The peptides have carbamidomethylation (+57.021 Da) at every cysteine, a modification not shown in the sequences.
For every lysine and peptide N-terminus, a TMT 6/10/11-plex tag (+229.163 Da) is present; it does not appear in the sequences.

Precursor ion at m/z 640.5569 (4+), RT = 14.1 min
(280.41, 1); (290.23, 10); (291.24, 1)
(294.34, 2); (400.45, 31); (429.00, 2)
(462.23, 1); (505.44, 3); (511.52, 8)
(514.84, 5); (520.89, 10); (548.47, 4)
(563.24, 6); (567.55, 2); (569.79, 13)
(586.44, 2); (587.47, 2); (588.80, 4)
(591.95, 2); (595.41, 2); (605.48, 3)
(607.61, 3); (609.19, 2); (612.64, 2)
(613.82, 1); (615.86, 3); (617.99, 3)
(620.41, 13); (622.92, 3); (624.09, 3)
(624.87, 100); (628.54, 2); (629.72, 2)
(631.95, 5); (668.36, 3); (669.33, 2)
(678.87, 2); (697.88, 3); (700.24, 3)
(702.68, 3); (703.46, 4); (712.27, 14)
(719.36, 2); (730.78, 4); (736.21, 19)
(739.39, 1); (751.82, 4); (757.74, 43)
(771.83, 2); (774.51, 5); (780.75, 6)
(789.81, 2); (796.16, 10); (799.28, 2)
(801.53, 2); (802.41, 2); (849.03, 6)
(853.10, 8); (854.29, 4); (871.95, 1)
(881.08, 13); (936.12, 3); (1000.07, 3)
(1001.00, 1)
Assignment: KPDGPGGGPGGSHM(ox)GGNYGDDR
Assignment confidence: almost certain
Also possible: none
Formula: C100[13C]8H165N31[15N]2O37S; Calculated monoisotopic mass: 2558.1974 Da; Precursor mass error: +0.4 ppm; Explained intensity: 62%; Backbone bonds with an ion: 8 of 21; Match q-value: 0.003; Precursor neutral mass: 2558.198 Da
Explained peaks: 290.23 (y2), 400.45 (b3(2+)), 520.89 (b13(3+)), 569.79 (b14(3+)), 612.64 (y11(2+)), 624.87 (y5), 668.36 (b11(2+)), 712.27 (b12(2+)), 757.74 (b20(3+)), 796.16 (y7), 853.10 (y8), 854.29 (y8+i), 881.08 (y19(2+)), 1000.07 (y9), 1001.00 (y9+i)

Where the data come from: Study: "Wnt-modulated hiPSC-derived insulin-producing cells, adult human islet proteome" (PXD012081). Sample origin: Homo sapiens. The protein sample was treated with trypsin for digestion. The instrument was Orbitrap Fusion, and the fragmentation method was CID. The fragment scans are low resolution (about ±0.5 m/z).